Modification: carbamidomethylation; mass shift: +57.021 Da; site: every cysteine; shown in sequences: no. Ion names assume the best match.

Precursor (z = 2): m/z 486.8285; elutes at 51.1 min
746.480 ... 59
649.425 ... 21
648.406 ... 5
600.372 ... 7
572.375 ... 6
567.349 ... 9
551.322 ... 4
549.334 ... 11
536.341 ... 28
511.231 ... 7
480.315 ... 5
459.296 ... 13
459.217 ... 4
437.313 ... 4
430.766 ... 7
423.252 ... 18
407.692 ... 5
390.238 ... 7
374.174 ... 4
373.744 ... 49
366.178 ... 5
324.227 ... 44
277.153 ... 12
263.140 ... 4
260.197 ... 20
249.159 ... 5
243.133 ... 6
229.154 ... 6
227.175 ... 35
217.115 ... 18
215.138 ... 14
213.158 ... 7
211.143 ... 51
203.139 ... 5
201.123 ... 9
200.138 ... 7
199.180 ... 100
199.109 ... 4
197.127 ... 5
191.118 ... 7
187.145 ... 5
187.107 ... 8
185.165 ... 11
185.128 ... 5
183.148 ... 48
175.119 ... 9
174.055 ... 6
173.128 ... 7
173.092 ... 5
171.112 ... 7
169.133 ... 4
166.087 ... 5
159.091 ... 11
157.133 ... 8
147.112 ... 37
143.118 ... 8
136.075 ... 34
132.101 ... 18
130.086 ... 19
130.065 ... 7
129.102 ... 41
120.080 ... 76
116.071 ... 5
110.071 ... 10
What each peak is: y1 = 147.11, y2 = 260.20, y3 = 423.25, y4 = 536.34, y5 = 649.43, y6 = 746.48, y6++ = 373.74, b2 = 227.18, b3 = 324.23, b4 = 437.31, y1-H2O = 129.10, y1-NH3 = 130.09, a2 = 199.18, internal LP-CO = 183.15, internal LP = 211.14, internal LY-CO = 249.16, internal LY = 277.15, internal LLY = 390.24, internal PLLYL = 600.37, Imm-Y = 136.08
Possible peptides:
1) ILPLLYLK (confidence 99%)
Mods: none
Precursor mass error: +0.5 ppm
Share of listed intensity explained: 62%
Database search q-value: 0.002
Observed mass: 971.642 Da
Stretches of unproven order: none

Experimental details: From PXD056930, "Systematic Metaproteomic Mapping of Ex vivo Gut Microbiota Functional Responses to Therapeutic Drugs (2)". Digestion protease: trypsin. Note that the data were acquired on Orbitrap Exploris 480 with HCD fragmentation.